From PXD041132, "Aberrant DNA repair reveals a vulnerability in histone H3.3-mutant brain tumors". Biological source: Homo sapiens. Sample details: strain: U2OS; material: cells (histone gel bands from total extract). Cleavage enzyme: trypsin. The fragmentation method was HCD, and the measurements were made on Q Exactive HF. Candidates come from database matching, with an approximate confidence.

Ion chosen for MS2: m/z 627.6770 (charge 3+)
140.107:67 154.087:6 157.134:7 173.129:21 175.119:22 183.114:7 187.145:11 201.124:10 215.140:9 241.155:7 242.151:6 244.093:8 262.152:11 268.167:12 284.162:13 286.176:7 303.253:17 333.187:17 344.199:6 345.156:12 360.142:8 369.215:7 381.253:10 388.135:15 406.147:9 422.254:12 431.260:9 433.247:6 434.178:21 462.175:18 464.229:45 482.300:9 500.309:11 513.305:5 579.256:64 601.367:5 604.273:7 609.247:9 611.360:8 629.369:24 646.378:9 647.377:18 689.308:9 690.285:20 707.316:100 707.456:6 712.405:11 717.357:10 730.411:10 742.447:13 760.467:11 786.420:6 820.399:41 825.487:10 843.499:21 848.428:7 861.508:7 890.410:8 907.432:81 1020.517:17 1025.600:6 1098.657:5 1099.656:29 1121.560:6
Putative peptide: LTK(prop)TFLTLSLQDMASR
Estimated confidence: highly likely, 90%
PTMs: propionylation on K3 | Chemical formula: C83H141N21O26S | Calculated mass: 1880.0077 Da | Mass error: +0.8 ppm | Share of listed intensity explained: 67% | Backbone bonds with an ion: 13 of 15 | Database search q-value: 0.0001
Annotation: 175.119 y1; 262.152 y2; 333.187 y3; 464.229 y4; 579.256 y5; 707.316 y6; 820.399 y7; 907.432 y8; 1020.517 y9; 1121.560 y10; 215.140 b2; 500.309 b4; 647.377 b5; 760.467 b6; 861.508 b7; 431.260 b7^2; 689.308 y6-H2O; 690.285 y6-NH3; 345.156 y6-H2O^2; 890.410 y8-NH3; 381.253 b3-H2O; 482.300 b4-H2O; 629.369 b5-H2O; 742.447 b6-H2O; 843.499 b7-H2O; 422.254 b7-H2O^2; 187.145 a2; 173.129 internal-LS-CO; 183.114 internal-LS-H2O; 201.124 internal-LS; 242.151 internal-LQ; 244.093 internal-QD; 268.167 internal-TK(prop)-H2O; 286.176 internal-TK(prop); 433.247 internal-K(prop)TF